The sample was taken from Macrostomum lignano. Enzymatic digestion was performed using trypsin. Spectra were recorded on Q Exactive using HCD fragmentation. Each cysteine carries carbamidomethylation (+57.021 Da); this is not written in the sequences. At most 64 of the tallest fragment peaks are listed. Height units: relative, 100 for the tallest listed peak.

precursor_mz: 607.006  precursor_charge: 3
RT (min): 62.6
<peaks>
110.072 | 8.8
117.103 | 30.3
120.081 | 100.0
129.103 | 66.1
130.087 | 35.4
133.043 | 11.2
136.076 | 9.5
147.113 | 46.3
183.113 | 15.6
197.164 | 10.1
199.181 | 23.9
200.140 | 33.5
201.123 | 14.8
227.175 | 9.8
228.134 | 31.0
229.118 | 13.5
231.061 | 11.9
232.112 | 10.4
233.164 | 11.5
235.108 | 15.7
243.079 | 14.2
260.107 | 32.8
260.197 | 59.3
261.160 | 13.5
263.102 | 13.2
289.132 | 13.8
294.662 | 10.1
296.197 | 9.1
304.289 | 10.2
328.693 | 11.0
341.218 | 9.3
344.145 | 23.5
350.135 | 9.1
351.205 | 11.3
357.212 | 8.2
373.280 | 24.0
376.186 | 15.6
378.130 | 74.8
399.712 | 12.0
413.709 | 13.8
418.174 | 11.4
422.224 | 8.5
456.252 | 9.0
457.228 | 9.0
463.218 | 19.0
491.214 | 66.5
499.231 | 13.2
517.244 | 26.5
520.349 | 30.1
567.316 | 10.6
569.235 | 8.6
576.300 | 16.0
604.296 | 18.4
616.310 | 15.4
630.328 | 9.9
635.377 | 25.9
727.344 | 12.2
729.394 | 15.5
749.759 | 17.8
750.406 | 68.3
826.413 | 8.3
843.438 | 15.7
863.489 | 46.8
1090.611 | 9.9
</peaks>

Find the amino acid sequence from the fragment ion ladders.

With a charge of 3+, the precursor at m/z 607.006 amounts to 1817.996 Da as a neutral molecule.

The y series goes from the C-terminus, and its starting value is water plus a proton (19.018):
y1 147.113: +128.095 = K
y2 260.197: +113.084 = L/I
y3 373.280: +113.083 = L/I
y4 520.349: +147.069 = F
y5 635.377: +115.028 = D
y6 750.406: +115.029 = D
y7 863.489: +113.083 = L/I
y9 1090.611: +227.122 = a gap that fits A + R, or L/I + N, or Q + V (order open)
The gap from the last y ion to the whole peptide (MH+) is 728.39, which corresponds to unidentified residues

b fragments, read from the N-terminus, starting with one proton (1.007):
b2 260.107: +259.100 = a gap that fits C(+57.02) + V, or M + Q (order open)
b4 517.244: +257.137 = a gap that fits E + K, or R + T (order open)
b5 616.310: +99.066 = V
b6 729.394: +113.084 = L/I
b7 843.438: +114.044 = N

b 843.438 plus y 863.489 differs from the neutral mass plus two protons by 113.08 = L/I

Sequence with mass gaps: {259.100}{257.137}VLNLLDDFLLK. Leu and Ile weigh the same, so both are written L.

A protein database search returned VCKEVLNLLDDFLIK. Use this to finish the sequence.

The gap of 259.100 is VC(+57.02), calculated 259.099.
The gap of 257.137 is KE, calculated 257.138.
Calculated mass 1817.996 Da; observed 1817.996 Da.

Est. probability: 0.99
Annotated peaks:
147.113,y1+
260.197,y2+
373.280,y3+
520.349,y4+
635.377,y5+
750.406,y6+
863.489,y7+
1090.611,y9+
260.107,b2+
517.244,b4+
616.310,b5+
729.394,b6+
843.438,b7+
422.224,b7++
129.103,y1-H2O+
130.087,y1-NH3+
499.231,b4-H2O+
826.413,b7-NH3+
413.709,b7-NH3++
232.112,a2+
199.181,internal-LL-CO
200.140,internal-LN-CO
201.123,internal-EV-CO
227.175,internal-LL
228.134,internal-LN
229.118,internal-EV
231.061,internal-DD
233.164,internal-FL-CO
235.108,internal-DF-CO
261.160,internal-FL
263.102,internal-DF
289.132,internal-CK
341.218,internal-LNL
344.145,internal-LDD
357.212,internal-KEV
376.186,internal-DFL
378.130,internal-DDF
418.174,internal-CKE
457.228,internal-LLDD
491.214,internal-LDDF
120.081,immonium F
133.043,immonium C(cam)